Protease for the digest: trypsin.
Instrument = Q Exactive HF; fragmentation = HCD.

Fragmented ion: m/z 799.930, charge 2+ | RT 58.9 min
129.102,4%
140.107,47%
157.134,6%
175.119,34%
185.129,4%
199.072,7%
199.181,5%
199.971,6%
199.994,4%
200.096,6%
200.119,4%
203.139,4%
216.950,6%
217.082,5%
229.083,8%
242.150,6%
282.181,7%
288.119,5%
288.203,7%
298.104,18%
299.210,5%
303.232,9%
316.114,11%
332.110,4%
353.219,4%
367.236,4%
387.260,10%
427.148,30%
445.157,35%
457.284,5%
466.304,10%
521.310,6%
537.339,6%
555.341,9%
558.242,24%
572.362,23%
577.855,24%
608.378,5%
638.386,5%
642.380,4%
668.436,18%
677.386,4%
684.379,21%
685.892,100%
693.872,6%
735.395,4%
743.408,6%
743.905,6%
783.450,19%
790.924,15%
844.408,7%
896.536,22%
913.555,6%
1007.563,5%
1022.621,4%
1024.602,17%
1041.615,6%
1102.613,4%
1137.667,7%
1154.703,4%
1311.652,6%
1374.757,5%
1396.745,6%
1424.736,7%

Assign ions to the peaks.
175.119: y1 +R, 288.203: y2 +I, 572.362: y4 +QR, 913.555: y7 +LVE, 457.284: y7++, 1041.615: y8 +Q, 521.310: y8++, 1154.703: y9 +L, 577.855: y9++, 642.380: y10++ +E, 685.892: y11++ +S, 743.408: y12++ +D, 229.083: b2 +[Acetyl]-AD, 316.114: b3 +S, 445.157: b4 +E, 558.242: b5 +L, 1311.652: b11, 1424.736: b12 +I, 555.341: y4-NH3, 684.379: y5-NH3, 783.450: y6-NH3, 896.536: y7-NH3, 1024.602: y8-NH3, 1137.667: y9-NH3, 677.386: y11-NH3++, 298.104: b3-H2O, 427.148: b4-H2O, 288.119: a3, 1396.745: a12, 790.924: parent-H2O++, 199.072: internal SE-H2O, 217.082: internal SE, 242.150: internal LQ, 332.110: internal DSE, 743.905: y12++ isotope

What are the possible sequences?
[Acetyl]-ADSELQLVEQRIR - confident, 99%